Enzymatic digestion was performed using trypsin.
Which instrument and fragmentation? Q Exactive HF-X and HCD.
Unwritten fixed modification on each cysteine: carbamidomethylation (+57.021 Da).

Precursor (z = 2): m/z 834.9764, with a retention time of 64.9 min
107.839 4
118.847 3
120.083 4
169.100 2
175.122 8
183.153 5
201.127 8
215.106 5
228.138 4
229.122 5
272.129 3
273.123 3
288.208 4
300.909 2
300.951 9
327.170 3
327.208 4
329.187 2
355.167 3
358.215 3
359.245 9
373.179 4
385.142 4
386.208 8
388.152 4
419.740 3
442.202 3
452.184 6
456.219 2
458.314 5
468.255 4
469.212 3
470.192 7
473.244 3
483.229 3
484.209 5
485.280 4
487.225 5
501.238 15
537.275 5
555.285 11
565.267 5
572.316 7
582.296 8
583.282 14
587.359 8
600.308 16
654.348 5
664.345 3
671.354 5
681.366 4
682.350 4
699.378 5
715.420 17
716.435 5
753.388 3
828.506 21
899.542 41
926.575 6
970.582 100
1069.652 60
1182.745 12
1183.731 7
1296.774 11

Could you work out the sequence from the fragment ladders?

The precursor ion (m/z 834.9764, charge 2+) has a neutral mass of 1667.938 Da.

From a start of water plus a proton (19.018), the y ions read from the C-terminal end:
y1 175.122: +156.104 = R
y2 288.208: +113.086 = L/I
y3 359.245: +71.037 = A
y4 458.314: +99.069 = V
y5 587.359: +129.045 = E
y6 715.420: +128.061 = Q
y7 828.506: +113.086 = L/I
y8 899.542: +71.036 = A
y9 970.582: +71.040 = A
y10 1069.652: +99.070 = V
y11 1182.745: +113.093 = L/I
y12 1296.774: +114.029 = N
From the end of the y ladder to the whole peptide (MH+): 372.17 = maybe W + W

We read the b series from the N-terminus, starting from a proton (1.007):
b2 215.106: +214.099 = a gap that fits D + V (order open)
b3 272.129: +57.023 = G
b4 373.179: +101.050 = T
b5 487.225: +114.046 = N
b6 600.308: +113.083 = L/I
b7 699.378: +99.070 = V

What the steps support is [214.099 Da]GTNLVAALQEVALR; they leave the rest open. I and L are not distinguished.

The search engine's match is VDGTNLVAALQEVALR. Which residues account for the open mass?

214.099 = VD (calculated 214.095)
Its calculated mass is 1667.921 Da, and the precursor gives 1667.938.

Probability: 0.99
Peak assignments:
ion	m/z
y9	970.582
y10	1069.652
y8	899.542
y7	828.506
y6	715.420
b6	600.308
b6-NH3	583.282
y11	1182.745
y12	1296.774
y3	359.245
int EV-CO	201.127
y1	175.122
y5	587.359
b6-H2O	582.296
int GTNL	386.208
a6	572.316
b5-NH3	470.192
b5	487.225
b7	699.378
y4	458.314
int EV	229.122
b2	215.106
int DGTN	388.152
b4	373.179
b7-H2O	681.366
y2	288.208
int NLV	327.208
int NL	228.138
b7-NH3	682.350
int GTN	273.123
b3	272.129
b5-H2O	469.212
b4-H2O	355.167
b8-NH3	753.388
int TNL	329.187